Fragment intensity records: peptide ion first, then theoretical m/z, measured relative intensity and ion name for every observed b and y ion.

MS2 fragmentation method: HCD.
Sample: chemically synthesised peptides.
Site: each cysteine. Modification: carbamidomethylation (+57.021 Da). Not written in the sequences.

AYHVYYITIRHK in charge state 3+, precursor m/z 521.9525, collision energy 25
147.113 (10) (y1);
235.108 (11) (b2);
277.182 (1) (y4²⁺);
284.172 (9) (y2);
317.653 (20) (b5²⁺);
327.706 (10) (y5²⁺);
372.167 (34) (b3);
384.248 (12) (y6²⁺);
399.184 (77) (b6²⁺);
440.273 (8) (y3);
455.727 (40) (b7²⁺);
465.780 (28) (y7²⁺);
471.235 (14) (b4);
506.250 (41) (b8²⁺);
547.311 (27) (y8²⁺);
553.357 (68) (y4);
562.792 (4) (b9²⁺);
596.846 (51) (y9²⁺);
634.298 (21) (b5);
640.843 (8) (b10²⁺);
654.405 (88) (y5);
665.375 (72) (y10²⁺);
709.372 (12) (b11²⁺);
746.907 (100) (y11²⁺);
767.489 (70) (y6);
797.362 (32) (b6);
910.446 (6) (b7);
930.552 (16) (y7);
1011.493 (2) (b8);
1093.615 (7) (y8);
1280.679 (1) (b10)

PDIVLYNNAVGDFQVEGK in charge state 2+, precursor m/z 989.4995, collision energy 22
204.134 (36) (y2);
213.087 (29) (b2);
326.171 (64) (b3);
333.177 (36) (y3);
425.239 (64) (b4);
432.245 (21) (y4);
538.324 (71) (b5);
560.304 (14) (y5);
701.387 (43) (b6);
707.372 (21) (y6);
815.430 (14) (b7);
822.399 (14) (y7);
879.421 (100) (y8);
929.473 (14) (b8);
978.489 (43) (y9);
1000.510 (21) (b9);
1049.526 (29) (y10);
1099.578 (36) (b10);
1163.569 (36) (y11);
1271.627 (7) (b12);
1277.612 (64) (y12);
1440.675 (64) (y13);
1553.759 (50) (y14);
1645.822 (14) (b15);
1652.828 (7) (y15);
1774.865 (7) (b16)

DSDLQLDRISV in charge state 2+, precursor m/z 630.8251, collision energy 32
118.086 (8) (y1);
203.066 (16) (b2);
205.118 (24) (y2);
318.093 (77) (b3);
431.177 (14) (b4);
472.228 (4) (b8²⁺);
474.303 (21) (y4);
559.236 (5) (b5);
589.330 (43) (y5);
672.320 (2) (b6);
702.414 (100) (y6);
830.473 (96) (y7);
943.448 (21) (b8);
1056.532 (11) (b9);
1058.584 (14) (y9);
1143.564 (5) (b10)

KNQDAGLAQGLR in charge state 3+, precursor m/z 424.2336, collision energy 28
175.119 (12) (y1);
237.145 (5) (y4²⁺);
243.145 (1) (b2);
243.619 (4) (b4²⁺);
272.664 (10) (y5²⁺);
279.138 (4) (b5²⁺);
288.203 (4) (y2);
307.648 (3) (b6²⁺);
329.206 (2) (y6²⁺);
345.224 (64) (y3);
364.190 (3) (b7²⁺);
371.204 (3) (b3);
399.709 (2) (b8²⁺);
473.283 (85) (y4);
486.231 (18) (b4);
544.320 (100) (y5);
557.268 (4) (b5);
614.289 (82) (b6);
657.404 (6) (y6);
714.426 (10) (y7);
727.373 (46) (b7);
798.410 (8) (b8)

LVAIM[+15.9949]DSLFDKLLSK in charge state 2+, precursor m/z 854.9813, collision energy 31
147.113 (21) (y1);
213.160 (69) (b2);
234.145 (46) (y2);
284.197 (100) (b3);
347.229 (21) (y3);
397.281 (9) (b4);
460.313 (14) (y4);
588.408 (25) (y5);
656.844 (28) (y11²⁺);
703.435 (13) (y6);
713.387 (28) (y12²⁺);
748.905 (54) (y13²⁺);
798.439 (12) (y14²⁺);
850.503 (24) (y7);
963.587 (12) (y8);
1050.619 (28) (y9);
1165.646 (36) (y10);
1249.650 (20) (b11);
1312.682 (34) (y11);
1362.734 (14) (b12);
1425.766 (8) (y12);
1496.803 (16) (y13)

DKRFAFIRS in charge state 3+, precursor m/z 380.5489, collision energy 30
106.050 (2) (y1);
188.121 (2) (y3²⁺);
200.619 (6) (b3²⁺);
261.655 (9) (y4²⁺);
262.151 (27) (y2);
274.153 (3) (b4²⁺);
309.672 (6) (b5²⁺);
375.235 (90) (y3);
383.206 (8) (b6²⁺);
400.230 (10) (b3);
439.748 (3) (b7²⁺);
448.759 (75) (y7²⁺);
512.806 (36) (y8²⁺);
517.798 (30) (b8²⁺);
522.303 (100) (y4);
547.299 (5) (b4);
593.341 (26) (y5);
618.336 (9) (b5);
740.409 (10) (y6);
765.404 (4) (b6)